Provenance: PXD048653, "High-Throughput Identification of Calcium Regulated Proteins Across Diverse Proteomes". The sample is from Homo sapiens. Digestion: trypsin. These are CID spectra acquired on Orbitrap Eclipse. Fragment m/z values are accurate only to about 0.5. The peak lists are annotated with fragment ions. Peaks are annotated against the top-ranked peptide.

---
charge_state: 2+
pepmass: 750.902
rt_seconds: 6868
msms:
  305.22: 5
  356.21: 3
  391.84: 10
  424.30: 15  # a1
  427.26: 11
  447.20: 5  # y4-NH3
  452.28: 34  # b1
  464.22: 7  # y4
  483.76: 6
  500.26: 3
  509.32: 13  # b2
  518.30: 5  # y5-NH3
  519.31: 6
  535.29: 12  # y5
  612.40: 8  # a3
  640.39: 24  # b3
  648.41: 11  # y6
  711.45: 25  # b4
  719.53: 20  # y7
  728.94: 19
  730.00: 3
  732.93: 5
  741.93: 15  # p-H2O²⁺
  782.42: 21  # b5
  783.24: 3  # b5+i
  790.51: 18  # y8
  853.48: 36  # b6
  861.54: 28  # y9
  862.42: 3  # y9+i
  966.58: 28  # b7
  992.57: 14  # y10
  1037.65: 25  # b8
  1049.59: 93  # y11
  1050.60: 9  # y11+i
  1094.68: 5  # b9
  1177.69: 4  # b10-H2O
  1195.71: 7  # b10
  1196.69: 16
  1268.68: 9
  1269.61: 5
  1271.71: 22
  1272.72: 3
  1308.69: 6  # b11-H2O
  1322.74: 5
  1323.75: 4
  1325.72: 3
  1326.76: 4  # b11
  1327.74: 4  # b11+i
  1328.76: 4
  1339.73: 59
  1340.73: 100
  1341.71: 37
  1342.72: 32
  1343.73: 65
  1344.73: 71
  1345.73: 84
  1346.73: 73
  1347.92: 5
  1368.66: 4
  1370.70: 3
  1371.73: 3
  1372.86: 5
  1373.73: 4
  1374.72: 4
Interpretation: (+304.21)-FGMAAALAGTMR
ID confidence: 99%
Modifications: a TMTpro tag on the N-terminus
Molecular formula: C59[13C]7H110N16[15N]2O17S2
Intensity explained: 42%
Backbone bonds with an ion: 11 of 11
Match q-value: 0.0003
Observed mass: 1499.789 Da